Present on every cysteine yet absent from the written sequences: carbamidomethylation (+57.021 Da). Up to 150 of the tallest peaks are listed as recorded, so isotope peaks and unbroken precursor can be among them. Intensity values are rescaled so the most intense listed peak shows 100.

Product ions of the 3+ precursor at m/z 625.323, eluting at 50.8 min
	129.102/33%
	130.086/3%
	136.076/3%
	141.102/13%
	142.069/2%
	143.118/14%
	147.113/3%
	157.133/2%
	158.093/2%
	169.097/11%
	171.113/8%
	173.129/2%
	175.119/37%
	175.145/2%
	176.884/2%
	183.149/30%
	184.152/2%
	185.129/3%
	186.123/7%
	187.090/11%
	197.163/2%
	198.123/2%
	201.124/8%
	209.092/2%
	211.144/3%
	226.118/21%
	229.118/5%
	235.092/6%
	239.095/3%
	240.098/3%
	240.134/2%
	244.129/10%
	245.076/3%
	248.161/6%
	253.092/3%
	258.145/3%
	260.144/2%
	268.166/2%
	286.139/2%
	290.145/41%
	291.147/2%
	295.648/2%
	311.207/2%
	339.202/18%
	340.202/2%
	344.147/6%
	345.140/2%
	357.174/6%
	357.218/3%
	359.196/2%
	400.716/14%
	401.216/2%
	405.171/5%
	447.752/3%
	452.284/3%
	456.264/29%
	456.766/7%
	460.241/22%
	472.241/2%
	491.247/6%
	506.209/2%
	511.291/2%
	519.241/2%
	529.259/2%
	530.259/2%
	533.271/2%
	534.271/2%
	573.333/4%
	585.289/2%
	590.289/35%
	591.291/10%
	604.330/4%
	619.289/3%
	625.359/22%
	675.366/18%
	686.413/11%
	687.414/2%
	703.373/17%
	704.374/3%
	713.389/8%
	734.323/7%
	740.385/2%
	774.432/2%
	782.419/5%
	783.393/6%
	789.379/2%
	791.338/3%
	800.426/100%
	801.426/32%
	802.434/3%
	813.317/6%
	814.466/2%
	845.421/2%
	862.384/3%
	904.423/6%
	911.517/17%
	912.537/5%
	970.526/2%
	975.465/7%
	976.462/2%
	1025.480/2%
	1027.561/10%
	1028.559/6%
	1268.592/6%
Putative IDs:
1. MMKDLDIGALPVGKDDR (confidence 99%)
PTMs: none
Calculated mass: 1872.9438 Da
Backbone bonds with an ion: 11 of 16
Protein match: CBS domain-containing protein (HYPDE_23258, N0B0B0)
Residues: 26-42
Precursor neutral mass: 1872.947 Da
Residues the ladder does not order: M1-D4, L10-V12
Assignments: y_2 at 290.145, y_1 at 175.119, y_5 at 590.289, internal-GALP at 339.202, b_3-H2O²⁺ at 187.090, y_5 13C at 591.291, y_10 at 1027.561, b_9 at 975.465, b_6 at 734.323, b_8 at 904.423, internal-DLD at 344.147, internal-DIGA at 357.174, y_10 13C at 1028.559, a_2 at 235.092, y_3 at 405.171, b_2-H2O at 245.076, b_5 at 619.289, internal-KDLD at 472.241, b_9 13C at 976.462, b_4 at 506.209, y_9 at 970.526, y_2 13C at 291.147, y_4 at 533.271, internal-DIG at 286.139, y_5²⁺ at 295.648, y_1-NH3 at 158.093

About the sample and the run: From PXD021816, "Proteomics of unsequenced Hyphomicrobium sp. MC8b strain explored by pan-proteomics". Sample organism: Hyphomicrobium sp. MC8b. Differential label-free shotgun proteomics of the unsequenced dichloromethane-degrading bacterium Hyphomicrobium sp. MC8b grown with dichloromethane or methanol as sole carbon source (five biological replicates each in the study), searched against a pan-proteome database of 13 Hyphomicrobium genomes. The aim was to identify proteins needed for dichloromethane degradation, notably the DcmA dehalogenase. Sample conditions: strain: MC8b; material: cells; medium: mineral minimal medium; time: exponential phase; genome: PRJEB40967. Enzyme: trypsin. The instrument in this experiment was Q Exactive HF.